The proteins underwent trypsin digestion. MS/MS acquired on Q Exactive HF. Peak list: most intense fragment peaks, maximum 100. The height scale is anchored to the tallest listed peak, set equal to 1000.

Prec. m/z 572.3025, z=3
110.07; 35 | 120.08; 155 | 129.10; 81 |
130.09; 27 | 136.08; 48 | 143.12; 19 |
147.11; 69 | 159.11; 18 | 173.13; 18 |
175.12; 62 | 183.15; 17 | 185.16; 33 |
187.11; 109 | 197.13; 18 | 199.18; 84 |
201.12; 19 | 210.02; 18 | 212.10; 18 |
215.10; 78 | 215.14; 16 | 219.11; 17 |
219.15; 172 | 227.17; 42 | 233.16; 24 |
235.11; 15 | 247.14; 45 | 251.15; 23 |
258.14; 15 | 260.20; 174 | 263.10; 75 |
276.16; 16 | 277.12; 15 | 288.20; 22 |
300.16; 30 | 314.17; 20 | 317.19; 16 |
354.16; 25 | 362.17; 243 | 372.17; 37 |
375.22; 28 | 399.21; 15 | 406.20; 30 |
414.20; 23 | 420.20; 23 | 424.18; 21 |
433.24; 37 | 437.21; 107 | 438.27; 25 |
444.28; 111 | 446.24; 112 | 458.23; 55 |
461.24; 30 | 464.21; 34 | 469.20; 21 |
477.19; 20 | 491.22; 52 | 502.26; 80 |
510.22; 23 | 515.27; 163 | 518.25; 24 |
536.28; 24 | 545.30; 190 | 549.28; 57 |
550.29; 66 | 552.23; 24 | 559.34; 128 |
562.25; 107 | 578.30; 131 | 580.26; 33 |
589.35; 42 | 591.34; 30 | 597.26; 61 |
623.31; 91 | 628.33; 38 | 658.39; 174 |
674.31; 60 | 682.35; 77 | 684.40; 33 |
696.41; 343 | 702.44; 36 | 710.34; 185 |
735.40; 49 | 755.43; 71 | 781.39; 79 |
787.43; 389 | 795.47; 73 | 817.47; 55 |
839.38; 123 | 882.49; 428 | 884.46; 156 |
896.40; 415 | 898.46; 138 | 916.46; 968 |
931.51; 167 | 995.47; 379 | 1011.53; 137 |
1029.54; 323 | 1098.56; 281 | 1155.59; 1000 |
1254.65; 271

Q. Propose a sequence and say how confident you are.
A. VFDVVGSESVHLADLK (confidence 0.99)

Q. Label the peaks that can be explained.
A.
ion	m/z
imm H	110.07
imm F	120.08
y1-H2O	129.10
y1-NH3	130.09
y1	147.11
a2	219.15
b2	247.14
y2	260.20
internal-LAD	300.16
internal-DVV	314.17
b3	362.17
y3	375.22
y8-NH3²⁺	433.24
b4	461.24
y5	559.34
y11²⁺	578.30
y6	696.41
y7	795.47
y8	882.49
y9	1011.53
y10	1098.56
y11	1155.59
y12	1254.65
Looks chimeric with: LLEELVEAAR [z=2] - y1 175.12, b2 227.17, y3 317.19, y5 545.30, y6 658.39, y7 787.43, y8 916.46